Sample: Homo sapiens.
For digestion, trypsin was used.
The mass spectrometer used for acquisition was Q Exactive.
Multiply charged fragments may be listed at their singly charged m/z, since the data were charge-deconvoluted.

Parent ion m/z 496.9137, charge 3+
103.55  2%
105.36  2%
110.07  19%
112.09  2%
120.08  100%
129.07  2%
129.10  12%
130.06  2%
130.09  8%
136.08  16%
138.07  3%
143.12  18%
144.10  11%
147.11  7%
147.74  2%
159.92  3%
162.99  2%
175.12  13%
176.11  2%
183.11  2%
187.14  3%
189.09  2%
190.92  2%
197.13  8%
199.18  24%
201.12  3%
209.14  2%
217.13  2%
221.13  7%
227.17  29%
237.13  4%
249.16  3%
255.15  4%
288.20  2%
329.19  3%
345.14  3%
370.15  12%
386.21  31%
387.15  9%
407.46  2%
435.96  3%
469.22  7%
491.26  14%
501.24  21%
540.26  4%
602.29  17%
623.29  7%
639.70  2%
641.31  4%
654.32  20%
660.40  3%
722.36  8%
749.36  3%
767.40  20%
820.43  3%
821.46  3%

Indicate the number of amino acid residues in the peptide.
It has 14 residues.

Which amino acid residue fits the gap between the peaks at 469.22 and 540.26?
Spacing 71.04 -> alanine (A), residue mass 71.04.

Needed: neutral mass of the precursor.
1487.719 Da. Working: subtract the proton mass 1.00728 from the m/z, then multiply by 3.

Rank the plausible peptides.
- TMHVATVFTDGGPR: firm, 99%

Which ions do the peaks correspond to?
mz,ion
110.07,H immonium
112.09,R-NH3 immonium
120.08,F immonium
175.12,y1
183.11,TV-H2O internal
201.12,TV internal
209.14,HV-CO internal
237.13,HV internal
255.15,y2-NH3
329.19,y3
370.15,b3
386.21,y4
469.22,b4
501.24,y5
540.26,b5
602.29,y6
623.29,b6-H2O
641.31,b6
749.36,y7